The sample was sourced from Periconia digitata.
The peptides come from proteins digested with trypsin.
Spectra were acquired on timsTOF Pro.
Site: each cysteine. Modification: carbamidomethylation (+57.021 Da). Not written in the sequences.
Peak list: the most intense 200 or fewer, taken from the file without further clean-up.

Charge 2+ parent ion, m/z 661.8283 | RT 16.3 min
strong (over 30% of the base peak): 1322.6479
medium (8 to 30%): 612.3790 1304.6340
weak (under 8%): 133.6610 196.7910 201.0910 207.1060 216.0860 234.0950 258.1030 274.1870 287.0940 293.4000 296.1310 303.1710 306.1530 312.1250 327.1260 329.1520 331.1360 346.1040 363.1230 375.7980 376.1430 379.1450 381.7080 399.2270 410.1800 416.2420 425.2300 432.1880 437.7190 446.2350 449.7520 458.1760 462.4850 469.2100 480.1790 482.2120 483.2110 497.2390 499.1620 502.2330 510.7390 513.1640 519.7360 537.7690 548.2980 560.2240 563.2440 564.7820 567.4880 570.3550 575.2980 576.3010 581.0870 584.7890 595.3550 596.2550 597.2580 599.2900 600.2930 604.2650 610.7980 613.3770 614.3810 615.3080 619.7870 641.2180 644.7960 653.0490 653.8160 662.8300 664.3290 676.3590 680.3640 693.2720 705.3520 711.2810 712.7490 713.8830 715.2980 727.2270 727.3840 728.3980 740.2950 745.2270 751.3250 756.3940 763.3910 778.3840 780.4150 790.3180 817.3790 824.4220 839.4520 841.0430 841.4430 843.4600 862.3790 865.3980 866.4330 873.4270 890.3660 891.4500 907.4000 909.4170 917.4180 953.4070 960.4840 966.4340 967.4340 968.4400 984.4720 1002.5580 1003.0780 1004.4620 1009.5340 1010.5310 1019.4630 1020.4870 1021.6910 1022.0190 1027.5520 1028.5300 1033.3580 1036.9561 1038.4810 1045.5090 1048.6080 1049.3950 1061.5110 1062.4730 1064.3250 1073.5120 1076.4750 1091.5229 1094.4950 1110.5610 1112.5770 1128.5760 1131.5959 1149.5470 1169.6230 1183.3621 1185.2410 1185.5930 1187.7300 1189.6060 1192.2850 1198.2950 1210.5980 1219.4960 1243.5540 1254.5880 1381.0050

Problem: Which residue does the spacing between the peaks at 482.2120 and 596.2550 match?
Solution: Here the gap is 114.0430, a match for asparagine (N) with its residue mass of 114.0429.

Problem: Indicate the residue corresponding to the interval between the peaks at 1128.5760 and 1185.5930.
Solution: The match is glycine (G): gap 57.0170, residue mass 57.0215.

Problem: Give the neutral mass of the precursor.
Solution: 1321.642 Da [(m/z − 1.00728) × 2].

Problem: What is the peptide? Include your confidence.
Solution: HGTWNDPVIQR [99%]

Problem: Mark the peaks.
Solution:
| m/z | ion |
|---|---|
| 296.1310 | b(3) |
| 482.2120 | b(4) |
| 483.2110 | b(4) isotope |
| 502.2330 | b(9)-NH3(2+) |
| 584.7890 | y(10)-NH3(2+) |
| 595.3550 | y(5)-NH3 |
| 596.2550 | b(5) |
| 597.2580 | b(5) isotope |
| 612.3790 | y(5) |
| 613.3770 | y(5) isotope |
| 693.2720 | b(6)-H2O |
| 711.2810 | b(6) |
| 790.3180 | b(7)-H2O |
| 824.4220 | y(7)-NH3 |
| 841.4430 | y(7) |
| 890.3660 | b(8)-NH3 |
| 907.4000 | b(8) |
| 1020.4870 | b(9) |
| 1110.5610 | y(9)-H2O |
| 1128.5760 | y(9) |
| 1185.5930 | y(10) |
| 1322.6479 | precursor |

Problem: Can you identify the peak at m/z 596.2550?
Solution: The peak at m/z 596.2550 is the ion b(5), which here means the first 5 residues (HGTWN), charge 1+.

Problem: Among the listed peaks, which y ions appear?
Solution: y5, y7, y9 and y10.

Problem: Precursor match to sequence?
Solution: Taking 661.8336 as the calculated m/z, the error equals -8.1 ppm.

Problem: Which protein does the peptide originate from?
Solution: FAD-binding domain-containing protein (PDIGIT_LOCUS2288, A0A9W4XEU3), residues 280 to 290.